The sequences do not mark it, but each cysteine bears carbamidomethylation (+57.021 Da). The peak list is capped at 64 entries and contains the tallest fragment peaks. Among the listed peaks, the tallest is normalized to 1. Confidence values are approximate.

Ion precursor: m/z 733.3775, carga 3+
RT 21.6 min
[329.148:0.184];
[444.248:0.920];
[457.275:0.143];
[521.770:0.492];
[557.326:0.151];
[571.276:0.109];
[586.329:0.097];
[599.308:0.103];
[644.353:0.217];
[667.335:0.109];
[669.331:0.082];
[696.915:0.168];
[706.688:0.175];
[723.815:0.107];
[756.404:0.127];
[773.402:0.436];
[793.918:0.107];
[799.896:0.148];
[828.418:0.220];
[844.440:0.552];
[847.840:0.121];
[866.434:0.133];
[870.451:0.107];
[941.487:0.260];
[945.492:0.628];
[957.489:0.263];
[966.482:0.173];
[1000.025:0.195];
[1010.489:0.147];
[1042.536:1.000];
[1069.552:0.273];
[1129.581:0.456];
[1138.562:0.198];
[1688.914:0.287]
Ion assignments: y4 = 444.248, y5 = 557.326, y6 = 644.353, y7 = 773.402, y8 = 844.440, y9 = 945.492, y10 = 1042.536, y10^2 = 521.770, y11 = 1129.581, y18^2 = 1000.025, b3 = 329.148, b5 = 571.276, b7 = 828.418, b8 = 941.487, b9 = 1069.552, y16-NH3^2 = 870.451, b10-H2O = 1138.562, b12-NH3^2 = 669.331
Likeliest peptide: AQELEKELQSPTAESLPAEK
Reliability: near certain
Explained intensity: 73%
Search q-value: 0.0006

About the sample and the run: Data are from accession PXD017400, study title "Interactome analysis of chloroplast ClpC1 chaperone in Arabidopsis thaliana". The sample under study is from Arabidopsis thaliana. The sample: material: rosette leaf, StrepTactin affinity eluate. Digestion protease: trypsin. Spectra from Q Exactive.